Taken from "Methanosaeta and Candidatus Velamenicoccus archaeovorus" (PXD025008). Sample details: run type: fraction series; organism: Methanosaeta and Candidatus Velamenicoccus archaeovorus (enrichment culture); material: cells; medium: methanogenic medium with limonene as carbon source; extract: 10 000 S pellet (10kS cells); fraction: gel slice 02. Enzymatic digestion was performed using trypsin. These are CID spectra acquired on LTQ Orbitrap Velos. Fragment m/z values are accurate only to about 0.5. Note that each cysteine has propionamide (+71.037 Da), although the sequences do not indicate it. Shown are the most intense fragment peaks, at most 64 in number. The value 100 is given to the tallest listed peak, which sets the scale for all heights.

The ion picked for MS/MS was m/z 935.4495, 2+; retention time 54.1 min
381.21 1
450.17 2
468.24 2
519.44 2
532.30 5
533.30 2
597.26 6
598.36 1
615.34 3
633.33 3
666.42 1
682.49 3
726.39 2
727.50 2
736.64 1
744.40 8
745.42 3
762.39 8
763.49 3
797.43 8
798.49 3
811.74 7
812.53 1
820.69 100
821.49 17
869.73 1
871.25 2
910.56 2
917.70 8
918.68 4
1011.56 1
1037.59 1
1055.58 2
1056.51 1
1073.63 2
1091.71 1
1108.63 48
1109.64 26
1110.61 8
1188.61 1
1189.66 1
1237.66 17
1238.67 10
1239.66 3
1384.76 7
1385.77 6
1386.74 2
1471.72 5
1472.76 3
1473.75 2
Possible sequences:
1. ETPASFEPTIDYCVVK (confident, 99%)
Error: -1.2 ppm; Cleavages seen: 8 of 15; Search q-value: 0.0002; Stretches of unproven order: E1-T2, P3-A4, P8-T9, Y12-K16
Interpreted peaks: {"381.21": "b4-H2O+", "468.24": "b5-H2O+", "615.34": "b6-H2O+", "633.33": "b6+", "682.49": "y5+", "744.40": "b7-H2O+", "745.42": "b7-H2O+ iso1", "762.39": "b7+", "763.49": "b7+ iso1", "797.43": "y6+", "798.49": "y6+ iso1", "820.69": "y14++", "910.56": "y7+", "1055.58": "b10-H2O+", "1056.51": "b10-H2O+ iso1", "1108.63": "y9+", "1109.64": "y9+ iso1", "1188.61": "b11+", "1189.66": "b11+ iso1", "1237.66": "y10+", "1238.67": "y10+ iso1", "1384.76": "y11+", "1385.77": "y11+ iso1", "1471.72": "y12+", "1472.76": "y12+ iso1"}